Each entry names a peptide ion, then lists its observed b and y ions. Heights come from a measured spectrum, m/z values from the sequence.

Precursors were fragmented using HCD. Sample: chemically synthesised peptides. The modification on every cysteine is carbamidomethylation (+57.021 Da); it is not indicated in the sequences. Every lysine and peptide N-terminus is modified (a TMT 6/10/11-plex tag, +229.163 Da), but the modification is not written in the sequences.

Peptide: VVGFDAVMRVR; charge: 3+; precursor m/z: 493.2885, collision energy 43
175.119, 93 = y1;
215.648, 3 = y3^2;
274.187, 22 = y2;
281.168, 8 = y4^2;
329.239, 63 = b1;
330.702, 12 = y5^2;
366.221, 100 = y6^2;
423.734, 6 = y7^2;
428.307, 31 = b2;
430.288, 7 = y3;
485.328, 77 = b3;
497.269, 5 = y8^2;
525.779, 12 = y9^2;
561.329, 11 = y4;
575.313, 29 = y10^2;
602.839, 4 = b9^2;
660.397, 13 = y5;
731.435, 10 = y6;
747.424, 70 = b5;
818.461, 17 = b6;
846.461, 3 = y7;
1050.551, 4 = y9;
1149.620, 4 = y10

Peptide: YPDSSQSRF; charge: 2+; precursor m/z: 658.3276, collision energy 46
166.086, 5 = y1;
322.187, 9 = y2;
393.234, 97 = b1;
409.219, 9 = y3;
490.286, 4 = b2;
537.278, 7 = y4;
605.313, 84 = b3;
624.310, 8 = y5;
692.345, 30 = b4;
711.342, 100 = y6;
779.377, 17 = b5;
826.369, 12 = y7;
907.436, 10 = b6;
923.422, 35 = y8

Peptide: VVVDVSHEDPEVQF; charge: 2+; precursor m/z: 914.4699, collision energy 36
166.086, 2 = y1;
294.145, 4 = y2;
329.239, 17 = b1;
393.213, 2 = y3;
428.307, 15 = b2;
483.285, 13 = b7^2;
527.375, 10 = b3;
547.806, 25 = b8^2;
605.319, 100 = b9^2;
619.309, 5 = y5;
642.402, 51 = b4;
653.846, 10 = b10^2;
718.367, 29 = b11^2;
741.471, 24 = b5;
767.901, 5 = b12^2;
828.503, 39 = b6;
831.930, 2 = b13^2;
965.562, 4 = b7;
1094.604, 5 = b8;
1209.631, 13 = b9;
1435.727, 1 = b11

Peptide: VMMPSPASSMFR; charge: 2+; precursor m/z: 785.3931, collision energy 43
175.119, 44 = y1;
322.187, 10 = y2;
329.239, 100 = b1;
398.195, 7 = y7^2;
453.228, 5 = y3;
460.279, 87 = b2;
540.260, 6 = y4;
591.320, 43 = b3;
621.277, 3 = y11^2;
627.292, 5 = y5;
688.372, 2 = b4;
698.329, 2 = y6;
775.404, 26 = b5;
795.382, 13 = y7;
882.414, 4 = y8;
943.494, 3 = b7;
979.467, 31 = y9;
1030.526, 2 = b8;
1110.507, 8 = y10;
1117.558, 2 = b9;
1241.548, 16 = y11

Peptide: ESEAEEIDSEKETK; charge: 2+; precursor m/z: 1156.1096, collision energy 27
359.213, 19 = b1;
376.276, 18 = y1;
446.245, 7 = b2;
477.323, 29 = y2;
575.287, 20 = b3;
606.366, 8 = y3;
646.325, 12 = b4;
647.866, 6 = y7^2;
775.367, 18 = b5;
868.970, 15 = y11^2;
904.410, 20 = b6;
917.952, 10 = b12^2;
963.624, 20 = y4;
968.475, 15 = b13^2;
977.007, 31 = y13^2;
1017.494, 20 = b7;
1132.521, 100 = b8;
1179.698, 95 = y6;
1294.725, 8 = y7;
1736.932, 6 = y11

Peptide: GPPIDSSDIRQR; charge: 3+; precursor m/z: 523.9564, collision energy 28
175.119, 11 = y1;
230.143, 2 = y3^2;
286.685, 100 = y4^2;
287.192, 59 = b1;
303.178, 6 = y2;
344.198, 2 = y5^2;
384.244, 18 = b2;
387.714, 1 = y6^2;
431.230, 49 = y7^2;
488.744, 1 = y8^2;
572.363, 5 = y4;
593.812, 3 = y10^2;
594.381, 6 = b4;
642.339, 7 = y11^2;
687.390, 1 = y5;
698.375, 5 = b11^2;
709.408, 33 = b5;
796.440, 2 = b6;
861.454, 3 = y7;
883.472, 1 = b7;
976.481, 2 = y8;
998.499, 21 = b8

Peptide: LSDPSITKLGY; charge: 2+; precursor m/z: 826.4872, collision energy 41
343.254, 18 = b1;
430.286, 12 = b2;
545.313, 100 = b3;
642.366, 3 = b4;
650.897, 8 = b8^2;
707.440, 2 = b9^2;
709.445, 11 = y4;
729.398, 12 = b5;
810.492, 12 = y5;
842.482, 6 = b6;
923.576, 3 = y6;
943.530, 5 = b7;
1010.608, 2 = y7;
1107.661, 24 = y8;
1309.720, 2 = y10

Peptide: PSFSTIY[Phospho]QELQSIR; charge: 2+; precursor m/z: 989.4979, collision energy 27
175.119, 100 = y1;
288.203, 24 = y2;
375.235, 44 = y3;
414.255, 35 = b2;
503.294, 34 = y4;
561.323, 76 = b3;
616.378, 58 = y5;
648.355, 59 = b4;
745.420, 14 = y6;
749.403, 28 = b5;
862.487, 47 = b6;
873.479, 15 = y7;
1105.517, 19 = b7;
1116.509, 33 = y8;
1229.593, 13 = y9;
1330.640, 30 = y10;
1362.618, 32 = b9;
1417.672, 33 = y11;
1475.702, 23 = b10;
1564.741, 13 = y12;
1603.761, 35 = b11;
1803.877, 24 = b13

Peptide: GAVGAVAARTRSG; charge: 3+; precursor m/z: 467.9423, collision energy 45
163.071, 3 = y2;
287.192, 11 = b1;
319.172, 5 = y3;
324.183, 2 = y6^2;
358.229, 46 = b2;
359.701, 2 = y7^2;
409.236, 2 = y8^2;
420.220, 11 = y4;
444.754, 2 = y9^2;
457.297, 23 = b3;
473.265, 5 = y10^2;
514.319, 100 = b4;
522.799, 4 = y11^2;
585.356, 57 = b5;
647.358, 1 = y6;
718.395, 3 = y7;
755.461, 1 = b7;
817.464, 1 = y8;
888.501, 1 = y9;
945.522, 5 = y10